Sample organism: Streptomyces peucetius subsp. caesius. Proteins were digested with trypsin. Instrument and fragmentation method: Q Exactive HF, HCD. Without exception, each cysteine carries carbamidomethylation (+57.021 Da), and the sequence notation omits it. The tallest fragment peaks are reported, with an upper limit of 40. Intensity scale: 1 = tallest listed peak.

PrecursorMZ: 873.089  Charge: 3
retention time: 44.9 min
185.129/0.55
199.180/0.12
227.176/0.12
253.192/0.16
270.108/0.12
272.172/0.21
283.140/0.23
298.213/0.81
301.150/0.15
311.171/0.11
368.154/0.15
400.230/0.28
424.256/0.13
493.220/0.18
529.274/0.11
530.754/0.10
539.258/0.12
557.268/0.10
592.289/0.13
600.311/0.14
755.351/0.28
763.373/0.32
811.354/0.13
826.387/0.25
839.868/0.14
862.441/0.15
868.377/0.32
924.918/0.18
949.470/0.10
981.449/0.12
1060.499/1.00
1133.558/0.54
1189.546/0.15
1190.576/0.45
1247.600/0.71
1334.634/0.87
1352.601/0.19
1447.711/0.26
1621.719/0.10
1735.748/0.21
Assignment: ATQAGGAVLLGGPGDYEPHAYVCSAR, 99%
Formula: C113H173N33O37S
Monoisotopic mass: 2616.2391 Da
Share of listed intensity explained: 39%
Backbone bonds with an ion: 13 of 25
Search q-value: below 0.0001
Precursor neutral mass: 2616.245 Da
Order taken from the database: A1-Q3, A4-A7, V8-L9, P13-D15, P18-H19, C23-R26
Peak assignments:
185.129/0.55 ?
199.180/0.12 ?
227.176/0.12 ?
253.192/0.16 ?
270.108/0.12 int(PGD)
272.172/0.21 ?
283.140/0.23 b3-H2O
298.213/0.81 ?
301.150/0.15 b3
311.171/0.11 ?
368.154/0.15 ?
400.230/0.28 ?
424.256/0.13 ?
493.220/0.18 y4
529.274/0.11 ?
530.754/0.10 y9^2+
539.258/0.12 b7-H2O
557.268/0.10 b7
592.289/0.13 y5
600.311/0.14 ?
755.351/0.28 y6
763.373/0.32 ?
811.354/0.13 y14^2+
826.387/0.25 y7
839.868/0.14 y15^2+
862.441/0.15 ?
868.377/0.32 y16^2+
924.918/0.18 y17^2+
949.470/0.10 ?
981.449/0.12 ?
1060.499/1.00 y9
1133.558/0.54 ?
1189.546/0.15 y10
1190.576/0.45 ?
1247.600/0.71 ?
1334.634/0.87 ?
1352.601/0.19 y11
1447.711/0.26 ?
1621.719/0.10 y14
1735.748/0.21 y16
Probable co-eluting peptide: AIILSGGPSSVYAEGAPR (2+), giving b2 185.129, y2 272.172, b3 298.213, y4 400.230, y5 529.274, y6 600.311, y7 763.373, y8 862.441, y9 949.470, y11 1133.558, y12 1190.576, y13 1247.600, y14 1334.634, y15 1447.711